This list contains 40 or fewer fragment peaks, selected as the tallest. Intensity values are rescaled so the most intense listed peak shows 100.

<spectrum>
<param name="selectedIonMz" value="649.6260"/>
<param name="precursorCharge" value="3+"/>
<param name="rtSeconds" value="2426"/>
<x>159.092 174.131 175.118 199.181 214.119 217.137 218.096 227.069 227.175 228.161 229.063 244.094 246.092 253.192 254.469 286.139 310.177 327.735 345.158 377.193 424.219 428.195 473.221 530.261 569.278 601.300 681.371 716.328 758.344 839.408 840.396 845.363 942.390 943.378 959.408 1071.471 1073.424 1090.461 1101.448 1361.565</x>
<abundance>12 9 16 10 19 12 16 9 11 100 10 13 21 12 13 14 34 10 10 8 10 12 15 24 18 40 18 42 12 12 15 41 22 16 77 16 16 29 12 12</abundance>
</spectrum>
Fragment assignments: internal-VN at 214.119; internal-NM-CO at 218.096; internal-NE at 244.094; internal-NM at 246.092; internal-IGD at 286.139; y2 at 310.177; internal-VNM at 345.158; b5 at 473.221; y4 at 530.261; b6-NH3 at 569.278; y5 at 601.300; y6 at 716.328; b8 at 758.344; b9-H2O at 839.408; b9-NH3 at 840.396; y7 at 845.363; y8-NH3 at 942.390; y8 at 959.408; y9-NH3 at 1073.424; y9 at 1090.461; y12 at 1361.565
Ranking:
1. GAVNMIGDVMNEDAGYYK, high, 99%
Monoisotopic mass: 1945.8550 Da | Mass error: +0.6 ppm | Share of listed intensity explained: 61% | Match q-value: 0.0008 | Taxon: Equus caballus | Precursor neutral mass: 1945.856 Da

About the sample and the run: The biological source of the sample is Equus caballus. Paired proteomic comparison of seminal plasma and spermatozoa fractions obtained from the same ejaculates of adult stallions. The aim is to compare abundance-based functional specialization between the two semen compartments. Sample details: material: spermatozoa (semen pellet). Enzyme: trypsin. Acquisition: HCD on Q Exactive HF.